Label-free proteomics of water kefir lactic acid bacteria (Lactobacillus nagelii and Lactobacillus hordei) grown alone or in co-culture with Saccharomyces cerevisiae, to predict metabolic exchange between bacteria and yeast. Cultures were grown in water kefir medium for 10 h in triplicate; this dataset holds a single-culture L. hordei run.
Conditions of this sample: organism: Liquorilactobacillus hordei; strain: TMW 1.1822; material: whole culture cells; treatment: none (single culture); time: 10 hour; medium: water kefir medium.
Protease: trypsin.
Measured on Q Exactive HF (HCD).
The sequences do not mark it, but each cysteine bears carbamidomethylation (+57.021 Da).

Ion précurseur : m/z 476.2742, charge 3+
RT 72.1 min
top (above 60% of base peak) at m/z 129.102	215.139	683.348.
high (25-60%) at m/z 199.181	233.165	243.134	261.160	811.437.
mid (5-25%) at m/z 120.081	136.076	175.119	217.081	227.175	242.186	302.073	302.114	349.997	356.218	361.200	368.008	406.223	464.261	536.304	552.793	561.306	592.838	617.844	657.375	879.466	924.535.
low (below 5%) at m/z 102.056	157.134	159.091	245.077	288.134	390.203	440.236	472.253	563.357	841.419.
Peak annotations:
102.056	imm. E
120.081	imm. F
175.119	y1
215.139	a2
233.165	LF-CO internal
242.186	IK internal
243.134	b2
261.160	LF internal
356.218	b3
390.203	ELF internal
406.223	y7++
472.253	y4
536.304	y9++
592.838	y10++
617.844	b11-H2O++
657.375	y11++
683.348	y6
811.437	y7
924.535	y8
Sequence: LELFIKPNAPER (99%)
Modifications: none; Formula: C66H107N17O18; Calculated mass: 1425.7980 Da; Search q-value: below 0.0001; Protein: VOC domain-containing protein (BSQ49_11670, A0A3S6QRQ0); Protein positions: 54-65; Species: Liquorilactobacillus hordei; Measured neutral mass: 1425.801 Da; Order not fixed by the main ion series: P7-N8, A9-E11